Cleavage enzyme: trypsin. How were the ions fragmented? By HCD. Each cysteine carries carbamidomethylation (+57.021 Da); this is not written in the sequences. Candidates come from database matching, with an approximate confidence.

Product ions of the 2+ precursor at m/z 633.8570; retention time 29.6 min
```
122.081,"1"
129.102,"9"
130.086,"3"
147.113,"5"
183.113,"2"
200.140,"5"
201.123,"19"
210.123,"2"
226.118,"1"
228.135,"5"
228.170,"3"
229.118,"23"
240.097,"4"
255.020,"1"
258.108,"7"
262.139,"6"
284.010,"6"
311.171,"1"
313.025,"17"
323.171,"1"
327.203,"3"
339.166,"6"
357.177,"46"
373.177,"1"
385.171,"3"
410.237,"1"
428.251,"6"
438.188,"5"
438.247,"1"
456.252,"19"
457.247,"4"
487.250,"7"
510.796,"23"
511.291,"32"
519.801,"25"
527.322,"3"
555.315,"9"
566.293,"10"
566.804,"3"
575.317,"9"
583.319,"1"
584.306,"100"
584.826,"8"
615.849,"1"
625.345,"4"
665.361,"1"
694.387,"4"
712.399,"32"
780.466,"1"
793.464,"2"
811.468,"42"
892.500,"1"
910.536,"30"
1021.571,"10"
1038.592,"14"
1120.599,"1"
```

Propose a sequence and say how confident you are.
#1 VEQVVKPPQN[Deamidated]K | firm, 98%

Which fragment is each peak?
mz,ion
129.10,y(1)-H2O
130.09,y(1)-NH3
147.11,y(1)
200.14,int QV-CO
201.12,a(2)
226.12,int PQ
228.14,int QV
228.17,int VK
229.12,b(2)
240.10,int EQ-H2O
258.11,int EQ
262.14,y(2)
323.17,int PPQ
327.20,int QVV
339.17,b(3)-H2O
357.18,b(3)
487.25,y(4)
511.29,y(9)-NH3 2+
519.80,y(9) 2+
527.32,a(5)
555.32,b(5)
575.32,y(10)-H2O 2+
584.31,y(5)
625.35,p-NH3 2+
712.40,y(6)
780.47,b(7)
811.47,y(7)
910.54,y(8)
1021.57,y(9)-NH3
1038.59,y(9)
1120.60,b(10)

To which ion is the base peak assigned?
At m/z 584.306 the ion is y(5), which denotes the last 5 residues (PPQNK), charge 1+.